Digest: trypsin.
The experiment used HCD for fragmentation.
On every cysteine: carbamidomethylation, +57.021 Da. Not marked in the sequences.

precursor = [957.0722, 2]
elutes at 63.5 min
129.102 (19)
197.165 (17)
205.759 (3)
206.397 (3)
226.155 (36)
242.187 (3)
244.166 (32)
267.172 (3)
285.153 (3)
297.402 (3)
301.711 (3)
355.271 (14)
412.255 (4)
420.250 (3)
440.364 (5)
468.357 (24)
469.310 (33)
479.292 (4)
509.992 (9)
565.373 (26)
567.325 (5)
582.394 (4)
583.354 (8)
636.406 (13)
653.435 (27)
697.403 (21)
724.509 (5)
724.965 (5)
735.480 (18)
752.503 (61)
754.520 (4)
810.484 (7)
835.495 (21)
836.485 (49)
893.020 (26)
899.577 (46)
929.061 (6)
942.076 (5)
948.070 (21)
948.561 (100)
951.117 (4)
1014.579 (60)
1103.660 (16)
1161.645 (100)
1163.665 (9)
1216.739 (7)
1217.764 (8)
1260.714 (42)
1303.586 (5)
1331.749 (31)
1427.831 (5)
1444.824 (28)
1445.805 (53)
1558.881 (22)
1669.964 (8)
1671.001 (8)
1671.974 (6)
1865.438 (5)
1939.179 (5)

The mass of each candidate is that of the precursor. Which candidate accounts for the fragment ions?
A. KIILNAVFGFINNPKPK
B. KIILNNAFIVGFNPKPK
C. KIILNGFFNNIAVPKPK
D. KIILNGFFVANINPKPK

A fits best. Count of matched b and y ions: 26 for A, 16 for B, 17 for C and 18 for D.

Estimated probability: 99%
Peak identities: {"1161.65": "y10", "948.56": "prec-NH3²⁺", "752.50": "b7", "1014.58": "y9", "1445.81": "y13", "836.49": "y15²⁺", "899.58": "b8", "1260.71": "y11", "226.16": "y2-H2O", "469.31": "y4", "244.17": "y2", "1331.75": "y12", "1444.82": "b13", "653.44": "b6", "893.02": "y16²⁺", "565.37": "b5-NH3", "468.36": "b4", "1558.88": "y14", "697.40": "y6", "948.07": "prec-H2O²⁺", "835.50": "b15²⁺", "129.10": "y1-H2O", "735.48": "b7-NH3", "1103.66": "b10", "355.27": "b3", "636.41": "b6-NH3", "583.35": "y5", "1669.96": "b15", "1216.74": "b11", "810.48": "y7", "1671.97": "y15", "1427.83": "b13-NH3", "724.51": "a7", "582.39": "b5", "412.26": "internal ILNA", "242.19": "b2", "285.15": "internal NAV"}